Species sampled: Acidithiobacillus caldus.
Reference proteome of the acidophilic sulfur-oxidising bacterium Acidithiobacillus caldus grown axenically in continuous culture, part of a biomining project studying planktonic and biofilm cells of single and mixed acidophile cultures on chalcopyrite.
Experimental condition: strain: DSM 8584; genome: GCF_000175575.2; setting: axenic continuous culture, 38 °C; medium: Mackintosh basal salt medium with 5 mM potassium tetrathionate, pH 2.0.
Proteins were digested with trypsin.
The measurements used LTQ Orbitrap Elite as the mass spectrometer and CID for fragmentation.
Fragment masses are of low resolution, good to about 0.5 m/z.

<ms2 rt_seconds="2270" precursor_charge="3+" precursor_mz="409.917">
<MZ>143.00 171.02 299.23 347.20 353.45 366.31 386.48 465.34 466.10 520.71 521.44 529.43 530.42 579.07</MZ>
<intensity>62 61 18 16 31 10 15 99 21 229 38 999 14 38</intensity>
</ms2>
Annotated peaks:
143.00,a2
171.02,b2
299.23,b3
353.45,y9(3+)
465.34,y8(2+)
520.71,y9-H2O(2+) or y9-NH3(2+)
529.43,y9(2+)
579.07,y10(2+)
Best hit: AVQVVVEDLKK
Probability: 0.90
Modifications: none
Matched intensity: 93%
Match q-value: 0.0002
Protein match: Chaperonin GroEL (groEL, A0A1E7YW66)
Location: 123-133
Protein's organism: Acidithiobacillus caldus
Precursor neutral mass: 1226.729 Da